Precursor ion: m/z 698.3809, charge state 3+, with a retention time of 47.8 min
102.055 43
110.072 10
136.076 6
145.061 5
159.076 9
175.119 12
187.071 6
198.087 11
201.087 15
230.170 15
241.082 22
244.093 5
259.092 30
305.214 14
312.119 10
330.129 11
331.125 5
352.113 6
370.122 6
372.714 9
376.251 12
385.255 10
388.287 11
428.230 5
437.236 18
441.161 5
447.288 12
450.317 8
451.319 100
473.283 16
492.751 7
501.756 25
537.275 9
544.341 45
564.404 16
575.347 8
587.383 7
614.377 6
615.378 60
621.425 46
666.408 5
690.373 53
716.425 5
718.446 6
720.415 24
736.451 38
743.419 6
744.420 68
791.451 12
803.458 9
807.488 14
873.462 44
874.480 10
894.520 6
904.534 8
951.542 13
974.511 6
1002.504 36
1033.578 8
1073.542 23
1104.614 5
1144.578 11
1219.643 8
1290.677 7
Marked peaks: 175.12 is y1 +R, 385.26 is y3 +PI, 720.42 is y6 +PTH, 791.45 is y7 +A, 904.53 is y8 +L, 1033.58 is y9 +E, 1104.61 is y10 +A, 1219.64 is y11 +N(deam), 1290.68 is y12 +A, 376.25 is b1 +(tmtpro)-A, 447.29 is b2 +A, 575.35 is b3 +Q, 690.37 is b4 +D, 803.46 is b5 +I, 102.06 is Imm-E, 110.07 is Imm-H, 305.21 is cleaved tag
Top candidate: (tmtpro)-AAQDIAN(deam)AELAPTHPIR
Assignment confidence: high
Next best: n/a
Monoisotopic mass: 2092.1238 Da
Error: -1.4 ppm
Intensity explained: 23%
Bond coverage: 13 of 16
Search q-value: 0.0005

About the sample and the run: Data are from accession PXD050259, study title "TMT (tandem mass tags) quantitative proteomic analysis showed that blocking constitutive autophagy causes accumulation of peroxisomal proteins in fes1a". The sample was obtained from Arabidopsis thaliana. Sample details: material: seedlings; medium: MS solid medium. The peptides come from proteins digested with trypsin. Data were collected with HCD fragmentation on Q Exactive HF.